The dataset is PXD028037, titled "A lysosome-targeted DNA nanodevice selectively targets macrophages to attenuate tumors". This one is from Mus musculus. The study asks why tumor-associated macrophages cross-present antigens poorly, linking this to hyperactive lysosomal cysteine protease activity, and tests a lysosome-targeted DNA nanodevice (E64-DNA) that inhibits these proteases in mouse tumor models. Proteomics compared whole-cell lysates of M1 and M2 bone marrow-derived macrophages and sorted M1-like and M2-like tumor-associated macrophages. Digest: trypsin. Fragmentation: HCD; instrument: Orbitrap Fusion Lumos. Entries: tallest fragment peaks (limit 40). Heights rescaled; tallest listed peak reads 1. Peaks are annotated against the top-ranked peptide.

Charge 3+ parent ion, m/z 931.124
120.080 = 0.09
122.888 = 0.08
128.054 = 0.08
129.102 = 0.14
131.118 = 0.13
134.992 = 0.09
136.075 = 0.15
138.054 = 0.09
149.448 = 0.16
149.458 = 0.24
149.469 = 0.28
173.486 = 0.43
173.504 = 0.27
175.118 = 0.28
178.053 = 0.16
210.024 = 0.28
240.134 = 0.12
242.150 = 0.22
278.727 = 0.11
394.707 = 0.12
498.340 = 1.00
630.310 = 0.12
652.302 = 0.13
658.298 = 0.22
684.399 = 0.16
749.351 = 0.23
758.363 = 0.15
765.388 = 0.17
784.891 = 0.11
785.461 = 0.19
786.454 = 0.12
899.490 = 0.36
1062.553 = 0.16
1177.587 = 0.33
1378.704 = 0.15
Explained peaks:
- y1 +R, 175.118
- y4 +PLI, 498.340
- y6 +AD, 684.399
- y7 +T, 785.461
- y8 +N, 899.490
- y9 +Y, 1062.553
- y10 +D, 1177.587
- b2 +IQ, 242.150
- b6, 652.302
- b7 +L, 765.388
- b12(2+), 658.298
- b14(2+) +VT, 758.363
- y11-17(2+), 630.310
- b14-18(2+), 749.351
- imm(Y), 136.075
Rank 1: IQGSEHLYSDQGVTVDYNTADPLIR
Probability: 0.99
Modifications: none
Explained intensity: 54%
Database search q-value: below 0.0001
From protein: Tensin-3 (Tns3, Q5SSZ5)
Protein positions: 305-329
Residues the ladder does not order: I1-Q2, G3-H6, Y8-G12, V13-T14, A20-D21, P22-I24